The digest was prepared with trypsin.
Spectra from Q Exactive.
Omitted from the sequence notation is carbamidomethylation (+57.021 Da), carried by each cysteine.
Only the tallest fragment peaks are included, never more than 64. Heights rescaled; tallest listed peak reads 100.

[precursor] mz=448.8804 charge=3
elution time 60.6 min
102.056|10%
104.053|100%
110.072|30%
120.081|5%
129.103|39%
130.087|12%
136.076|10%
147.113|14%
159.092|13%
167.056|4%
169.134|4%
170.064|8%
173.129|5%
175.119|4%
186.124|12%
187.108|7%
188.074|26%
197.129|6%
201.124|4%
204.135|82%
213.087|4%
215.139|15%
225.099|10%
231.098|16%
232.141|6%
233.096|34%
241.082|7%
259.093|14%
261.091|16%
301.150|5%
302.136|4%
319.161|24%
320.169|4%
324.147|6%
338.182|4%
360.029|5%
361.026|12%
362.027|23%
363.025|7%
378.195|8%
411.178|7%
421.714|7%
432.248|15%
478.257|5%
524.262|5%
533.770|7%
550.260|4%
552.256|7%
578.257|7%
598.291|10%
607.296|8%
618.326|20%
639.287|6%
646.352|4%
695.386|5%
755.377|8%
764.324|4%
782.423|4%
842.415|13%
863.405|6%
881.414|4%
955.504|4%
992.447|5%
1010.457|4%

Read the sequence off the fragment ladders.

Neutral precursor mass: 1343.619 Da, from m/z 448.8804 at charge 3+.

The y series is read from the C-terminus and starts from water plus a proton (19.018):
y1 147.113: +128.095 = K
y2 204.135: +57.022 = G
y3 319.161: +115.026 = D
y4 432.248: +113.087 = L/I
y5 618.326: +186.078 = W
y6 755.377: +137.051 = H
y7 842.415: +87.038 = S
y8 955.504: +113.089 = L/I
From the last y ion up to MH+: 389.12 = a gap (residues unknown)

Putting the steps together: [389.12 Da]LSHWLDGK. This is not a full sequence. L is written for L/I.

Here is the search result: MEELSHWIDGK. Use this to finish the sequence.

389.12 = MEE (calculated 389.126)
Total: 1343.618 Da calculated, 1343.619 Da from the precursor.

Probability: 0.99
Matched peaks:
147.113: y1
204.135: y2
319.161: y3
432.248: y4
618.326: y5
755.377: y6
378.195: y6²⁺
842.415: y7
421.714: y7²⁺
955.504: y8
478.257: y8²⁺
607.296: y10²⁺
261.091: b2
129.103: y1-H2O
130.087: y1-NH3
186.124: y2-H2O
187.108: y2-NH3
301.150: y3-H2O
302.136: y3-NH3
533.770: y9-H2O²⁺
598.291: y10-H2O²⁺
233.096: a2
173.129: LS-CO internal
201.124: LS internal
225.099: SH internal
231.098: EE-CO internal
241.082: EE-H2O internal
259.093: EE internal
320.169: LSH-H2O internal
324.147: HW internal
338.182: LSH internal
411.178: SHW internal
524.262: LSHW internal
552.256: HWID internal
102.056: E immonium
104.053: M immonium
110.072: H immonium
159.092: W immonium